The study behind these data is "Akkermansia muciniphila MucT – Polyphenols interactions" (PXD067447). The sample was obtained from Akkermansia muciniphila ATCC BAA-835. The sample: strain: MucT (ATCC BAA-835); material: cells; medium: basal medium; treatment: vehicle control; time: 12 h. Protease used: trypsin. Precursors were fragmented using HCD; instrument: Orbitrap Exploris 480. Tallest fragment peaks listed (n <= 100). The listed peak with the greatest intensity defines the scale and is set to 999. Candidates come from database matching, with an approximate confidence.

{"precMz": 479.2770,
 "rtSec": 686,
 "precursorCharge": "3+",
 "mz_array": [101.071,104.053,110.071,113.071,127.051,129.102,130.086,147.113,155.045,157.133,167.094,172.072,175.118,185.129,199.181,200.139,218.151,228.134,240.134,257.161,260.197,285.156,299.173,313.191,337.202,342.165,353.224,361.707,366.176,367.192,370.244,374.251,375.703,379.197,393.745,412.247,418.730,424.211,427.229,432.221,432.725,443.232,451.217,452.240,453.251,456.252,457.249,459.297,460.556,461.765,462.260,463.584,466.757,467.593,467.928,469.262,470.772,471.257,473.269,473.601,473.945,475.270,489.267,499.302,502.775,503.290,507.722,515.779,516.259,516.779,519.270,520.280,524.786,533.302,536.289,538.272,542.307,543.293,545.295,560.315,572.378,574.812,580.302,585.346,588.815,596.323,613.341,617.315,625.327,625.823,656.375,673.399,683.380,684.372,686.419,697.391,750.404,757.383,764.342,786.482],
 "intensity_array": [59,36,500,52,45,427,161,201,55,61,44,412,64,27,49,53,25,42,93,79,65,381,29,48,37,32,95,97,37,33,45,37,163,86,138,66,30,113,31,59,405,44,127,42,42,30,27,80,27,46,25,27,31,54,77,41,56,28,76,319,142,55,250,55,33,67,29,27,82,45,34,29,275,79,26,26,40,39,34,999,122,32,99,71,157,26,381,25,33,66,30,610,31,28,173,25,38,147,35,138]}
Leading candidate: RVGVSNHNLAQIK
Estimated confidence: 0.99
Error: +2.5 ppm
Explained intensity: 43%
Protein match: Aldo/keto reductase (Amuc_1807, B2UN14)
Annotation:
imm Q	101.07
imm H	110.07
y(1)-H2O	129.10
y(1)-NH3	130.09
y(1)	147.11
y(2)	260.20
internal NLA	299.17
b(7)-NH3 2+	367.19
y(3)-H2O	370.24
b(7) 2+	375.70
y(7) 2+	412.25
b(8)-NH3 2+	424.21
internal NLAQ	427.23
b(8) 2+	432.73
y(4)	459.30
y(8) 2+	469.26
precursor-H2O 3+	473.27
precursor-NH3 3+	473.60
b(9) 2+	489.27
b(5)	499.30
b(10)-H2O 2+	515.78
b(10) 2+	524.79
y(5)	572.38
b(11)-NH3 2+	580.30
a(6)	585.35
b(11) 2+	588.82
b(6)	613.34
y(6)	686.42
b(7)	750.40